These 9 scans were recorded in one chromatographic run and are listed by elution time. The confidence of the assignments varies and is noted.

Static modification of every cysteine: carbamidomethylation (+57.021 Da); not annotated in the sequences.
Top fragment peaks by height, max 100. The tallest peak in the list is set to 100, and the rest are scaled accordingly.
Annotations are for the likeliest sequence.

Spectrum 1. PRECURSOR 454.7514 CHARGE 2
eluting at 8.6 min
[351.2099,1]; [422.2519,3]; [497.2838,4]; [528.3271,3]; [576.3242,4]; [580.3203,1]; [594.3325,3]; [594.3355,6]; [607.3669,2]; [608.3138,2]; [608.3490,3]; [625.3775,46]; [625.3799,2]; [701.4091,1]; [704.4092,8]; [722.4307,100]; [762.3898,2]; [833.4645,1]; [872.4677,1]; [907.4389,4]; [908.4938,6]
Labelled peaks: 722.4307 y7 | 625.3775 y6 | 908.4938 prec | 576.3242 PPRAPG internal | 608.3490 y6-NH3 | 528.3271 y5 | 422.2519 PPRA internal | 762.3898 b8 | 608.3138 b6 | 833.4645 y8-H2O | 580.3203 a6
Proposed peptide: GEPPRAPGK
How sure: 99%
Alternative assignments: none

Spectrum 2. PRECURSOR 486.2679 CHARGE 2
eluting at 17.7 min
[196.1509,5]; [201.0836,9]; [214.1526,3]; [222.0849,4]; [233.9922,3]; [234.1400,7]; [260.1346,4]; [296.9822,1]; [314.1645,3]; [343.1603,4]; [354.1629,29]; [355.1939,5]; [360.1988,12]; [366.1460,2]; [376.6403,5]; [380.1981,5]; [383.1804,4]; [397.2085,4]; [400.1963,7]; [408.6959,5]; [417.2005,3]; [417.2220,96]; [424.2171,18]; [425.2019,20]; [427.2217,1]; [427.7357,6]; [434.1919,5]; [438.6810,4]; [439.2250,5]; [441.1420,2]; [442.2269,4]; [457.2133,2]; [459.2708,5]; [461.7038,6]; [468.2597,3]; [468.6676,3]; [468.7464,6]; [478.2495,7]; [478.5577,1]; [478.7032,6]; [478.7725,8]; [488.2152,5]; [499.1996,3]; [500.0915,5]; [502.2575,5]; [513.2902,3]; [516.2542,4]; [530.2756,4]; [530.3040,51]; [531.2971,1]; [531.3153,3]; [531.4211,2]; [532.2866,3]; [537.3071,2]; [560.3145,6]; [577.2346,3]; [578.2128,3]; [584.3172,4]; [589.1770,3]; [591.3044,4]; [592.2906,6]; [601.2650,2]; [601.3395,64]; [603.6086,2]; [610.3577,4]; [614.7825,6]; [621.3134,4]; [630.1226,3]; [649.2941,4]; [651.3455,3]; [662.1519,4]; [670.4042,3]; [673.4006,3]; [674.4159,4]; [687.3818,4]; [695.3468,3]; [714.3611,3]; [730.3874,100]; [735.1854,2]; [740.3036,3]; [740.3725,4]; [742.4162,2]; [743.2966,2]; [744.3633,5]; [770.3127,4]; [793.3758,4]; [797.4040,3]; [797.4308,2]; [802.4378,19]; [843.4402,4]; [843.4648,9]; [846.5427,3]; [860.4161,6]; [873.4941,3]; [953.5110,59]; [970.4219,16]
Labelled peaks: 730.3874 y7 | 417.2220 y4 | 601.3395 y6 | 530.3040 y5 | 354.1629 b3-NH3 | 425.2019 b4-NH3 | 424.2171 b4-H2O | 360.1988 y3 | 843.4648 y8 | 400.1963 y4-NH3 | 584.3172 y6-NH3 | 442.2269 b4 | 797.4040 b8 | 214.1526 a2 | 651.3455 b7-H2O | 537.3071 b5-H2O
Proposed peptide: QLEAIGGQR
How sure: 99%
Alternative assignments: none

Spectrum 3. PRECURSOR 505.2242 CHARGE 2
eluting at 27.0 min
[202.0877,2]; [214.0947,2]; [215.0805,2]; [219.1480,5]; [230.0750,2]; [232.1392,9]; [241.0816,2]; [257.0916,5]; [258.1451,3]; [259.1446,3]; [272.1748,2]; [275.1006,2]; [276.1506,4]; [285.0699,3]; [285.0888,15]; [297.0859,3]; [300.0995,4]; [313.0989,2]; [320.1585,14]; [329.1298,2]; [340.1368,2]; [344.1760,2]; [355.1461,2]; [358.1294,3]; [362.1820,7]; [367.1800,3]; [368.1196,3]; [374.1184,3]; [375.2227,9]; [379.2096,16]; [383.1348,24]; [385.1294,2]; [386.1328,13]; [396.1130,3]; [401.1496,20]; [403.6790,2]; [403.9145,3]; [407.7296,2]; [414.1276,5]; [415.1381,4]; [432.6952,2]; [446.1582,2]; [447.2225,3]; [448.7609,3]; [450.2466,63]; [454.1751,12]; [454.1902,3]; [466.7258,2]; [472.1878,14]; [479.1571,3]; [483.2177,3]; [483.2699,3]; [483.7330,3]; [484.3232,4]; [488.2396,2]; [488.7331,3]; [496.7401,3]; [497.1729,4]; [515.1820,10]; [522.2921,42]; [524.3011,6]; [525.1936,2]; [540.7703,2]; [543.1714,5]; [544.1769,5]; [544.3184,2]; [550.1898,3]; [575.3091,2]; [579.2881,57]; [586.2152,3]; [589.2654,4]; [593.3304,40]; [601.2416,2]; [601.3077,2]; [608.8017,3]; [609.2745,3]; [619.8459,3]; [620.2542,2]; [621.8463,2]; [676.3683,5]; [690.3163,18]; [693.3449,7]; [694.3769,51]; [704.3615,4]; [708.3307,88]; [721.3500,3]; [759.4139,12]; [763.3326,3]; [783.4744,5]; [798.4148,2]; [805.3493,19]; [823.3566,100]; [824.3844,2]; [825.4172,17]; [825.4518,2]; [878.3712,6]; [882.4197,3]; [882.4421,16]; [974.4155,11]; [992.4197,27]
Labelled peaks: 823.3566 y7 | 708.3307 y6 | 450.2466 y4 | 579.2881 y5 | 805.3493 y7-H2O | 690.3163 y6-H2O | 379.2096 y3 | 232.1392 y2 | 362.1820 y3-NH3 | 374.1184 DEE internal
Proposed peptide: WDEEAFGR
How sure: 99%
Alternative assignments: none

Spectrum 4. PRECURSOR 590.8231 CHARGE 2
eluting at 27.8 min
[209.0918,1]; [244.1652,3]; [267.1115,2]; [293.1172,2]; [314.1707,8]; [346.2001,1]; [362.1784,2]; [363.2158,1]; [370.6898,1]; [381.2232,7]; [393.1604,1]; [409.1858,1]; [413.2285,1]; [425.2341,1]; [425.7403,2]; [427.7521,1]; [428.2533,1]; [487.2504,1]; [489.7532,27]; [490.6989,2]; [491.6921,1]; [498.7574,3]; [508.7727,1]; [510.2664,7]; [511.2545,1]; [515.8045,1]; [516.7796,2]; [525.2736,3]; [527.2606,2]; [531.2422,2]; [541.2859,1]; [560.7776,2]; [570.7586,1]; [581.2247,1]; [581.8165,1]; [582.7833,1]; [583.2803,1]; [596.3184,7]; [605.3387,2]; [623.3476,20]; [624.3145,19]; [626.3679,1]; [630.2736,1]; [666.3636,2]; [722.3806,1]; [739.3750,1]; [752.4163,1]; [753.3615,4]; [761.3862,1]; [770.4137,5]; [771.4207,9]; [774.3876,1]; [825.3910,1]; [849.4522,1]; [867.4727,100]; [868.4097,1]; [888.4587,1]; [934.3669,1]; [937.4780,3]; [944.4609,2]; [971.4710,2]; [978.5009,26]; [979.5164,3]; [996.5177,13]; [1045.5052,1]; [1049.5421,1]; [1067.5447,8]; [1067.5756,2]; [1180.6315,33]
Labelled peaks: 867.4727 y7 | 1180.6315 prec | 489.7532 y8-H2O^2+ | 978.5009 y8-H2O | 623.3476 y5 | 624.3145 PFLEH internal | 996.5177 y8 | 1067.5447 y9 | 314.1707 b3 | 510.2664 y4 | 381.2232 y3 | 770.4137 y6 | 525.2736 y9-H2O^2+ | 498.7574 y8^2+ | 244.1652 y2 | 937.4780 b8 | 527.2606 FLEH internal | 605.3387 y5-H2O | 425.2341 y7-H2O^2+ | 487.2504 EPFL internal | 581.8165 prec-H2O^2+ | 363.2158 y3-H2O | 752.4163 y6-H2O | 849.4522 y7-H2O | 1049.5421 y9-H2O
Proposed peptide: LAEPFLEHPK
How sure: 99%
Alternative assignments: none

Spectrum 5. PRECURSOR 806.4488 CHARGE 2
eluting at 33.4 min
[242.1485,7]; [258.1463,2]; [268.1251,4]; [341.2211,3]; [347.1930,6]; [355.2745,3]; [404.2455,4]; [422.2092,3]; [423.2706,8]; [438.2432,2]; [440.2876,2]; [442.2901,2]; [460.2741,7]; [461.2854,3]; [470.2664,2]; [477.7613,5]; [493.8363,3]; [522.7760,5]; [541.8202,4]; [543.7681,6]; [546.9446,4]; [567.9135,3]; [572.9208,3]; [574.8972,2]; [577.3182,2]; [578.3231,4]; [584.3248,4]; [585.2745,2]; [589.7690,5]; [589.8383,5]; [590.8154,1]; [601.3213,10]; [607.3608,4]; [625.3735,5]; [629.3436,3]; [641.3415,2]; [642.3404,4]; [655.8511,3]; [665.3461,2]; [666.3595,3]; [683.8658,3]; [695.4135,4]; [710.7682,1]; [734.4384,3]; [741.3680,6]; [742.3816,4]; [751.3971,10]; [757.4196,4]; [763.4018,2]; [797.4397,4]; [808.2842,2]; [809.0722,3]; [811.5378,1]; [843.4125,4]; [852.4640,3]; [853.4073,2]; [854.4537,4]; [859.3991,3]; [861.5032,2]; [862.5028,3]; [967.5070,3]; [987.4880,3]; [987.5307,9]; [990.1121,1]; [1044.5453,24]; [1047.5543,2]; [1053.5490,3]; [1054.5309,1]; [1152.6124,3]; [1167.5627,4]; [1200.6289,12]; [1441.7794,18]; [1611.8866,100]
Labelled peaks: 1611.8866 prec | 1044.5453 y10 | 1441.7794 y14 | 1200.6289 y12 | 751.3971 y7 | 987.5307 y9 | 460.2741 y4 | 347.1930 y3 | 522.7760 y10^2+ | 625.3735 b7 | 607.3608 b7-H2O | 797.4397 prec-H2O^2+ | 655.8511 y13-H2O^2+ | 1152.6124 b12 | 862.5028 b9 iso1 | 258.1463 y2-H2O | 861.5032 b9
Proposed peptide: VAIQGVGHVGAYLAEK
How sure: 90%
Alternative assignments: none

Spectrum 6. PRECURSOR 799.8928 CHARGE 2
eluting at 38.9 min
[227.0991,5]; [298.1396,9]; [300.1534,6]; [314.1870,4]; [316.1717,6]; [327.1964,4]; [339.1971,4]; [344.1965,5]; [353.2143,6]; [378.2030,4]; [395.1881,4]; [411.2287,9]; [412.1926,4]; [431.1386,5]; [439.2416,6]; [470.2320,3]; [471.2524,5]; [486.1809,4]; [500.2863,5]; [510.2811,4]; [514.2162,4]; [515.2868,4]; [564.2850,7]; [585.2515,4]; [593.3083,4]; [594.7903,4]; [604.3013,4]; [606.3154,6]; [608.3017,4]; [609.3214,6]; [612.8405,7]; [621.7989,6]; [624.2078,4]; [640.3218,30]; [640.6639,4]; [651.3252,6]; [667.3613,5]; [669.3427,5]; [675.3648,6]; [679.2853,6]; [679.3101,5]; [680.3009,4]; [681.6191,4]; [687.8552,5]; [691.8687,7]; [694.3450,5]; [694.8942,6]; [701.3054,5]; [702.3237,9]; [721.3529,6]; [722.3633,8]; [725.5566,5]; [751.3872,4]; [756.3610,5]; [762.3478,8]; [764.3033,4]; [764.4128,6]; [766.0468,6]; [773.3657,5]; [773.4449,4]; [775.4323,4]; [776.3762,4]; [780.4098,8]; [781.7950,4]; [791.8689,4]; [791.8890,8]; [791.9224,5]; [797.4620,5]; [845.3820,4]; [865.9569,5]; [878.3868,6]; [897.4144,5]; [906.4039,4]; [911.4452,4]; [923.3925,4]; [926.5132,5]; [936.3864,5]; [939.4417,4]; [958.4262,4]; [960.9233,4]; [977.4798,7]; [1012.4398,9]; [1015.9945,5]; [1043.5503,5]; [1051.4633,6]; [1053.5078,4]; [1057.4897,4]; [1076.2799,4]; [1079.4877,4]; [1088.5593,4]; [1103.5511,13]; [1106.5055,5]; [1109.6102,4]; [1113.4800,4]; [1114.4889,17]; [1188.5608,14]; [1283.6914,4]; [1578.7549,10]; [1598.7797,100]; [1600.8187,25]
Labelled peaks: 1598.7797 prec | 1188.5608 y11 | 298.1396 b3 | 411.2287 b4 | 977.4798 y9 | 878.3868 y8 | 651.3252 y12^2+ | 604.3013 b6-H2O | 594.7903 y11^2+
Proposed peptide: APELPNVTADMGEVR
How sure: 80%
Alternative assignments: none

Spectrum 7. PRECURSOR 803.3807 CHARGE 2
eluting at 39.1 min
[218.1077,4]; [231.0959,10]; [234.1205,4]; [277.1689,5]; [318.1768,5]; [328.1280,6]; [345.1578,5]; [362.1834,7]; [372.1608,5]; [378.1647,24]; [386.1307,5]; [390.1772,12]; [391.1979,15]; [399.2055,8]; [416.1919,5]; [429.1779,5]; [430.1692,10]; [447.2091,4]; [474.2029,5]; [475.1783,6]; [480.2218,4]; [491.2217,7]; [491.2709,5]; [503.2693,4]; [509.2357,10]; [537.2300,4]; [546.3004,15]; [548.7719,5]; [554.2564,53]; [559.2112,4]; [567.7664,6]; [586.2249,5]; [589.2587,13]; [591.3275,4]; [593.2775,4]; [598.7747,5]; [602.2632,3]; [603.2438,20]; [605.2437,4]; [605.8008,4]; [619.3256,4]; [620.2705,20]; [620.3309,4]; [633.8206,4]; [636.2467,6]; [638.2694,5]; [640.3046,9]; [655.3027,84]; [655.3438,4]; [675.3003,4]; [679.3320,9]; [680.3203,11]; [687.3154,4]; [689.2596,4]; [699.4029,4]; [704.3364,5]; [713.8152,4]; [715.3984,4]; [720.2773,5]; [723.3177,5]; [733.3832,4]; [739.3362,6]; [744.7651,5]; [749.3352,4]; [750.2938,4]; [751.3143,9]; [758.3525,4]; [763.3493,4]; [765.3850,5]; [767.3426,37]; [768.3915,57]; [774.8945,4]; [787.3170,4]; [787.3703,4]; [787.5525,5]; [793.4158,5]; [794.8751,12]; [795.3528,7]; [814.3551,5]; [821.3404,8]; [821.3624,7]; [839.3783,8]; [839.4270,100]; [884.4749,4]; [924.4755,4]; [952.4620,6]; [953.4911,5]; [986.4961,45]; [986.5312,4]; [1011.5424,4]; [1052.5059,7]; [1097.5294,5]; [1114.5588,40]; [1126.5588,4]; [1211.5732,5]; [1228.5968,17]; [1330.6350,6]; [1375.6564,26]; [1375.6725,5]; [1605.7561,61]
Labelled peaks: 839.4270 y7 | 655.3027 y5 | 1605.7561 prec | 768.3915 y6 | 554.2564 y4 | 986.4961 y8 | 1114.5588 y9 | 767.3426 b6 | 1375.6564 y11 | 378.1647 b3 | 603.2438 b5-NH3 | 620.2705 b5 | 1228.5968 y10 | 391.1979 y3 | 390.1772 FNQ internal | 794.8751 prec-NH3^2+ | 231.0959 b2 | 679.3320 y11-H2O^2+ | 821.3404 b7-NH3 | 1052.5059 b9 | 475.1783 b4-NH3 | 1097.5294 y9-NH3 | 474.2029 b4-H2O | 548.7719 y9-H2O^2+ | 638.2694 y5-NH3 | 1211.5732 y10-NH3 | 537.2300 y4-NH3 | 605.8008 y10-H2O^2+ | 749.3352 b6-H2O | 602.2632 b5-H2O
Proposed peptide: TEFNQFALTYDTR
How sure: 99%
Alternative assignments: none

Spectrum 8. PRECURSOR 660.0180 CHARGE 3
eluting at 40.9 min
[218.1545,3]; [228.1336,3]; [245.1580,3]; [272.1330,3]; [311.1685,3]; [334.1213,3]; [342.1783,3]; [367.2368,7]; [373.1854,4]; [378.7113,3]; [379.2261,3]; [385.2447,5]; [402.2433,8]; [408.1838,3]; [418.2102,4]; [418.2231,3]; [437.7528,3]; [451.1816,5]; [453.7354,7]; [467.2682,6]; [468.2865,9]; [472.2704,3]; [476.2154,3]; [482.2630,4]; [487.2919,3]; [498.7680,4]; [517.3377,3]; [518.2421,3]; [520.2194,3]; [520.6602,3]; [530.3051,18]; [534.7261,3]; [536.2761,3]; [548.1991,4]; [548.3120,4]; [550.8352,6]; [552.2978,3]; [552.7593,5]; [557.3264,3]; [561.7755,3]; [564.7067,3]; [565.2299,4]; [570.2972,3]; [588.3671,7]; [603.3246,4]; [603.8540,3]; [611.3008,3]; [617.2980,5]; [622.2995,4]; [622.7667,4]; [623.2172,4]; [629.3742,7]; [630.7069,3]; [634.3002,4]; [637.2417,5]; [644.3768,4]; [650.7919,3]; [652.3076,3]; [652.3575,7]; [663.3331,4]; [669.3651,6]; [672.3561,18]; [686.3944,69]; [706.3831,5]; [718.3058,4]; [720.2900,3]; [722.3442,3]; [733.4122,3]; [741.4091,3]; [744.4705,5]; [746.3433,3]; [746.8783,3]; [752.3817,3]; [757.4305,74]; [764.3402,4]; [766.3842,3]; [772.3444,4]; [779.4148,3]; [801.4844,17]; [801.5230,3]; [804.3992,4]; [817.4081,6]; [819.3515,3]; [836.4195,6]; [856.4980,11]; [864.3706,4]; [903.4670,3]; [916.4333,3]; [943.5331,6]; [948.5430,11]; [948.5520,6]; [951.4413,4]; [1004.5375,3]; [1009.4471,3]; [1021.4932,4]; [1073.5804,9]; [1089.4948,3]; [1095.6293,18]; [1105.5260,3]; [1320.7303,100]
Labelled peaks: 757.4305 y7 | 686.3944 y6 | 530.3051 y4 | 672.3561 b7 | 856.4980 y8 | 468.2865 b5-H2O | 402.2433 y3 | 629.3742 y5 | 367.2368 b4-H2O | 669.3651 y6-NH3 | 817.4081 b8-H2O | 943.5331 y9 | 385.2447 b4 | 451.1816 TADY internal | 557.3264 b6 | 746.8783 y14^2+ | 472.2704 y9^2+ | 272.1330 y2-NH3 | 903.4670 y17^2+ | 228.1336 VAG internal
Proposed peptide: TAVLTADYAESVAGVQINR
How sure: 90%
Alternative assignments: none

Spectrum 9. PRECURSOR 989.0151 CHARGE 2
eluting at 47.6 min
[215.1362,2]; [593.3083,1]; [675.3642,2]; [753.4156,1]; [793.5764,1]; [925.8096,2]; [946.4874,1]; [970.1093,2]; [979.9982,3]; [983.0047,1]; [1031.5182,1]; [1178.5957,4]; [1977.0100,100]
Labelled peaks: 1977.0100 prec | 1178.5957 y10 | 979.9982 prec-H2O^2+ | 675.3642 y6 | 215.1362 a2 | 1031.5182 y9 | 946.4874 b8
Proposed peptide: EIELADKFENLGAQMIR
How sure: 60%
Alternative assignments: none

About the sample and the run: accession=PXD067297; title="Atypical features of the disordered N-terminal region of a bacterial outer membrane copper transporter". Derived from Caulobacter vibrioides NA1000. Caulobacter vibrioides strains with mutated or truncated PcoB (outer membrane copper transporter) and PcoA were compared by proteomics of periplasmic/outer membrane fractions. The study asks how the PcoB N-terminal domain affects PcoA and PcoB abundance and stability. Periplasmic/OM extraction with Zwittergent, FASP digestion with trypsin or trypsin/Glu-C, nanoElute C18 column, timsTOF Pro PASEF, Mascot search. Sample details: strain: NA1000; medium: PYE. Proteins were digested with trypsin. The spectra were recorded on timsTOF Pro.